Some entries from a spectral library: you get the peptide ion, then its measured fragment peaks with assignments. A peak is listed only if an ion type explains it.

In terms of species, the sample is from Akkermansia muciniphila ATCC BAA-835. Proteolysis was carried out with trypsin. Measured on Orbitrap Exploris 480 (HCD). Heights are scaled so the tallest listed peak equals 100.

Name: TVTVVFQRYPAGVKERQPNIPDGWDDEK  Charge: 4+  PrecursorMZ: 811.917
101.071 4 imm(Q)
129.102 8 y1-H2O
130.086 2 y1-NH3
147.113 6 y1
173.128 100 a2
201.123 38 b2
258.145 8 y2-H2O
276.156 12 y2
284.160 11 b3-H2O
302.171 14 b3
383.229 13 b4-H2O
391.182 6 y3
401.240 5 b4
481.200 5 y8^2
506.210 3 y4
686.244 3 int(PDGWDD)
717.690 2 y19^3
749.310 13 y6
761.889 10 y26^4
762.139 17 y26^4+i
762.395 13 y26^4+2i
785.376 3 y13^2
807.419 4 precursor-H2O^4
807.669 9 precursor-NH3^4
807.917 8 precursor-NH3^4+i
824.082 3 y21^3
866.768 5 y22^3
913.939 3 y15^2
915.791 29 y23^3
948.815 35 y24^3
961.388 18 y8
981.839 20 y25^3
992.002 5 y17^2
1015.523 86 y26^3
1027.509 2 y18^2
1076.034 7 y19^2
1142.628 3 b20^2
ID confidence: 99%

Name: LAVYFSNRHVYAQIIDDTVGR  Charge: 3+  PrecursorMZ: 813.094
110.071 7 imm(H)
136.076 9 imm(Y)
157.133 18 a2
175.119 4 y1
185.128 51 b2
235.144 7 int(VY-CO)
263.140 4 int(VY)
284.197 25 b3
419.267 5 a4
432.257 20 y4
447.265 4 b4
544.785 37 b9^2
547.283 23 y5
662.310 30 y6
675.850 20 b11^2
711.370 20 b12^2
718.691 5 y18^3
751.720 8 y19^3
775.396 100 y7
807.420 5 precursor-NH3^3
807.755 8 precursor-NH3^3+i
831.939 10 b14^2
878.962 7 y15^2
888.479 34 y8
922.475 30 y16^2
951.504 7 b8
987.491 9 y17-NH3^2
996.009 56 y17^2
999.514 7 y9-NH3
1016.536 21 y9
1077.547 73 y18^2
1087.574 26 y10
1088.568 30 b9
1127.082 24 y19^2
1127.575 37 y19^2+i
1162.598 10 y20^2
1187.638 6 b10
1250.637 32 y11
1350.689 4 b11
ID confidence: 99%

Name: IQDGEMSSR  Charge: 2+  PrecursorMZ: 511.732
101.071 5 imm(Q)
102.055 4 imm(E)
104.053 6 imm(M)
159.076 5 int(GE-CO)
175.119 8 y1
187.071 5 int(GE)
225.123 8 b2-NH3
242.150 12 b2
244.093 6 int(QD)
262.151 3 y2
284.088 7 int(DGE-H2O)
301.114 14 int(QDG)
302.099 3 int(DGE)
349.183 10 y3
446.185 25 y8-H2O^2
480.223 19 y4
609.262 4 y5
666.287 39 y6
763.304 4 y7-H2O
781.315 100 y7
892.347 25 y8-NH3
909.375 25 y8
ID confidence: 99%